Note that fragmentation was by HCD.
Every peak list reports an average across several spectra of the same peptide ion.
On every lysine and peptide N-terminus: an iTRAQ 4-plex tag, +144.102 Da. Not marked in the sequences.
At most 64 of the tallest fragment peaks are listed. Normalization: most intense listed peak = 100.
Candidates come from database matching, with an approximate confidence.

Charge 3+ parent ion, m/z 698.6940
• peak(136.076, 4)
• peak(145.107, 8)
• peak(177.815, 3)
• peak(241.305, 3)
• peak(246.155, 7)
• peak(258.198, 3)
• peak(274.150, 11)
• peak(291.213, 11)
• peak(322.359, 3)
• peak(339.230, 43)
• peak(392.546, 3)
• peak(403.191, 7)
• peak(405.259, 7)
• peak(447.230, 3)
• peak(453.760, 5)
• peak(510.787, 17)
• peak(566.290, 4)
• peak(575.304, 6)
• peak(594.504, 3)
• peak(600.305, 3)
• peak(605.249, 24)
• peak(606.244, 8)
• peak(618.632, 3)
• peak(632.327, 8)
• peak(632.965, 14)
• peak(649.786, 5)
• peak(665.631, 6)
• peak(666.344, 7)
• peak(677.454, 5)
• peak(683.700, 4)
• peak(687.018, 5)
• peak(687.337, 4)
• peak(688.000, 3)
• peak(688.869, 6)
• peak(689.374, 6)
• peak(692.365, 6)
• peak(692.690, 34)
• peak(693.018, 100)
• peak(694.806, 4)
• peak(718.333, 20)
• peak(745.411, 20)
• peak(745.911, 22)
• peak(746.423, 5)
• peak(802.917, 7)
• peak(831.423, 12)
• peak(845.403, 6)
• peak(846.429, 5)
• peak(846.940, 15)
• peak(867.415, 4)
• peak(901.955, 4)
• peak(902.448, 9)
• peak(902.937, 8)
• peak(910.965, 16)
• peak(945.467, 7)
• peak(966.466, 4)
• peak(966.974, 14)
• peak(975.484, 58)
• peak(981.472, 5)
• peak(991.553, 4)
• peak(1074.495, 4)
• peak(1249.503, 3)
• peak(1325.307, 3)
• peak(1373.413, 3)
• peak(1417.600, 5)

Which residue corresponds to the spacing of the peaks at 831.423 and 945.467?
Gap: 114.044 | Match: asparagine (N) | Residue mass: 114.043

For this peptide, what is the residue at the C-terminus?
K, that is, lysine.

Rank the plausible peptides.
{"EESDLLNENNDKNK": "99%"}

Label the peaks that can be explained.
693.018: prec-NH3 3+ | 339.230: y_3 2+ | 692.690: prec-H2O 3+ | 605.249: b_4 | 745.911: y_10 2+ isotope | 718.333: b_5 | 745.411: y_10 2+ | 510.787: y_6 2+ | 910.965: y_13 2+ | 831.423: b_6 | 274.150: b_1 | 291.213: y_1 | 902.448: b_13 2+ | 606.244: b_4 isotope | 632.327: y_8 2+ | 145.107: cleaved tag | 902.937: b_13 2+ isotope | 246.155: a_1 | 405.259: y_2 | 945.467: b_7 | 802.917: y_11 2+ | 403.191: b_2 | 689.374: y_9 2+ isotope | 845.403: b_12 2+ | 575.304: y_7 2+ | 688.869: y_9 2+ | 677.454: y_3 | 746.423: y_10 2+ 2nd isotope | 1417.600: b_11 | 453.760: y_5 2+ | 846.429: y_12 2+ | 901.955: y_13-H2O 2+ | 1074.495: b_8 | 566.290: y_7-H2O 2+

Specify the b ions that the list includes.
b1, b2, b4, b5, b6, b7, b8, b11, b12 and b13.